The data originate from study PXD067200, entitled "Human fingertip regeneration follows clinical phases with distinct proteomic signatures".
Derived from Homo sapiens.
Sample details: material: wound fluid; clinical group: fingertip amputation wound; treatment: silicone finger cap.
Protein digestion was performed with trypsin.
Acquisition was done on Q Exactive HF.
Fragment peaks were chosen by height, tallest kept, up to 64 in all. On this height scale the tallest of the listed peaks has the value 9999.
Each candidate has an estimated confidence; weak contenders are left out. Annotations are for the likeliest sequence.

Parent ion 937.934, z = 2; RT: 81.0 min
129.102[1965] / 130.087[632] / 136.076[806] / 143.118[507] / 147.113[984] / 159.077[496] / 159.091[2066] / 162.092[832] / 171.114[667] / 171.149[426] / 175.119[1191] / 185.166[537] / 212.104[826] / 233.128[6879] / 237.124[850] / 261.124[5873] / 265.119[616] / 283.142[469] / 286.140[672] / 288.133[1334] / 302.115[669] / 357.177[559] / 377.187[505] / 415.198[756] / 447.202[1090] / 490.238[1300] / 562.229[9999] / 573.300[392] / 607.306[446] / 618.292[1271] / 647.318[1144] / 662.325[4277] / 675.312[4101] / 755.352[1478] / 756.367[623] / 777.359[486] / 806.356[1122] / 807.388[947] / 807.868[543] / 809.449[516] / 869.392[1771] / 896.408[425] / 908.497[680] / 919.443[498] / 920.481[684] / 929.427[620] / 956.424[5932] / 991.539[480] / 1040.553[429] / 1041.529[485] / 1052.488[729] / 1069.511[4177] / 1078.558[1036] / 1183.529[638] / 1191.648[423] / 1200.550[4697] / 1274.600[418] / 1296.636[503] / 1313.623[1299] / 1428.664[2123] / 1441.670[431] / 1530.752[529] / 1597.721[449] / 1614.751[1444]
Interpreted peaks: y1 +R = 175.119, y4 +NSN = 490.238, y5 +Q = 618.292, y6 +H = 755.352, y7 +N = 869.392, y8 +S = 956.424, y9 +I = 1069.511, y10 +M = 1200.550, y11 +I = 1313.623, y12 +D = 1428.664, y13 +W = 1614.751, y13²⁺ = 807.868, b2 +(+26)-AY = 261.124, b3 +W = 447.202, b4 +D = 562.229, b5 +I = 675.312, b6 +M = 806.356, b7 +I = 919.443, y9-NH3 = 1052.488, y10-NH3 = 1183.529, y13-NH3 = 1597.721, a2 = 233.128, a5 = 647.318, precursor-NH3²⁺ = 929.427, internal WD = 302.115, internal WDI = 415.198, imm(Y) = 136.076, imm(W) = 159.091
Candidate: (+26)-AYWDIMISNHQNSNR - 85%
Monoisotopic mass: 1873.8530 Da; Cleavages seen: 11 of 14; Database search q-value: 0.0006; Protein match: Serum amyloid A-4 protein (SAA4, P35542); Position in protein: 38-52; Species: Homo sapiens; Order not shown by the fragments: A1-Y2, N12-N14